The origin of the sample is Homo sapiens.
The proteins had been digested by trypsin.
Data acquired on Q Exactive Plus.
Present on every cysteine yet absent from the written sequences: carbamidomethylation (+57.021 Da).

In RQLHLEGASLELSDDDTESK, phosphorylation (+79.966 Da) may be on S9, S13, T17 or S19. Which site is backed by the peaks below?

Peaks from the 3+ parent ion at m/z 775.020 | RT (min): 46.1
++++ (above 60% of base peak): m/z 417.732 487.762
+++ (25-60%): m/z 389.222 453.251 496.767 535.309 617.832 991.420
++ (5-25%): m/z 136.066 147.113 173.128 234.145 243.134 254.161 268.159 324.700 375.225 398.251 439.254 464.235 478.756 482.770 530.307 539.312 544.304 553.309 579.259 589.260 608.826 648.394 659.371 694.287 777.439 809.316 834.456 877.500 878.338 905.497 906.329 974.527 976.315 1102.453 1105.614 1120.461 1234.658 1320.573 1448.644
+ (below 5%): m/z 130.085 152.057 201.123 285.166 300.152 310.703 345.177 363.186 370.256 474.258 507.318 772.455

Site assignment: S13 (RQLHLEGASLELS[Phospho]DDDTESK). Evidence: b9^2+ at 496.767, b11^2+ at 617.832 and b11 at 1234.658. Fits S13. Does not fit S9. Agreement with y4 at 464.235, y5 at 579.259 and y6 at 694.287 is found for S13 but not for T17. Agreement with y2 at 234.145, y4 at 464.235 and y6 at 694.287 is found for S13 but not for S19.

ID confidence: almost certain
Peaks accounted for: 130.085: y1-17 | 147.113: y1 | 173.128: internal-SL-28 | 201.123: internal-SL | 234.145: y2 | 243.134: internal-LE | 268.159: b4^2+ | 285.166: b2 | 324.700: b5^2+ | 345.177: y3-18 | 363.186: y3 | 370.256: a3 | 389.222: b6^2+ | 398.251: b3 | 417.732: b7^2+ | 453.251: b8^2+ | 464.235: y4 | 487.762: b9-18^2+ | 496.767: b9^2+ | 507.318: a4 | 535.309: b4 | 544.304: b10-18^2+ | 553.309: b10^2+ | 579.259: y5 | 608.826: b11-18^2+ | 617.832: b11^2+ | 648.394: b5 | 694.287: y6 | 777.439: b6 | 809.316: y7 | 834.456: b7 | 877.500: a8 | 878.338: y8-98 | 905.497: b8 | 976.315: y8 | 991.420: y9-98 | 1105.614: b10 | 1120.461: y10-98 | 1234.658: b11 | 1320.573: y12-98 | 1448.644: y14-98